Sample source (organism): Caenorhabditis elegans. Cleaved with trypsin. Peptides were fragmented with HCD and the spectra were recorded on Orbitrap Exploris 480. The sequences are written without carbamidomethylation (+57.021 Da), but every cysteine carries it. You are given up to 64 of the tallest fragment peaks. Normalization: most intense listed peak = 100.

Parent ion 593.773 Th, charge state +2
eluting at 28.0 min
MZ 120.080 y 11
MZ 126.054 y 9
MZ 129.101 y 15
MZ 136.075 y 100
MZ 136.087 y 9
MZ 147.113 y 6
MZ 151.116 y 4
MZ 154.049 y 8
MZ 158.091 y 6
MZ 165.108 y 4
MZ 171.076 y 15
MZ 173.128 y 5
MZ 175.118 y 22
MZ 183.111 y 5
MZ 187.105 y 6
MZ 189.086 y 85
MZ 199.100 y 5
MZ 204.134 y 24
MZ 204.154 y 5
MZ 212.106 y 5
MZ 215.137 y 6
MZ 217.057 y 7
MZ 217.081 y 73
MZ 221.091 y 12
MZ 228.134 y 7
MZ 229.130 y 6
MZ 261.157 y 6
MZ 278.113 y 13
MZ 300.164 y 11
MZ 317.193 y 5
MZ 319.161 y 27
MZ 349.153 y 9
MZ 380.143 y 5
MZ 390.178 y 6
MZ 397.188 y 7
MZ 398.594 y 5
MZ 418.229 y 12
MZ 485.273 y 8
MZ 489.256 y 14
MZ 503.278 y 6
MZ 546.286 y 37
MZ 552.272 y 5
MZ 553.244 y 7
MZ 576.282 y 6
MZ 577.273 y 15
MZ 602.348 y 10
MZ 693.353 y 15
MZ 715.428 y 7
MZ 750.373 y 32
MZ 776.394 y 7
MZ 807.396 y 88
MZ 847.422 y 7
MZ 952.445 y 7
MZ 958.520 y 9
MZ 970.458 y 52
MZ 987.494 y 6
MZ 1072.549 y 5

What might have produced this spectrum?
SEYGGFGAVN(+0.98)GK - confident, 99%

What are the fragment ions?
imm. F at 120.080, y1-H2O at 129.101, imm. Y at 136.075, y1 at 147.113, y2-NH3 at 187.105, a2 at 189.086, y2 at 204.134, b2 at 217.081, int(YG) at 221.091, int(GAV) at 228.134, int(YGG) at 278.113, y3 at 319.161, b3 at 380.143, y4 at 418.229, y6 at 546.286, y7 at 693.353, y8 at 750.373, y9 at 807.396, y10 at 970.458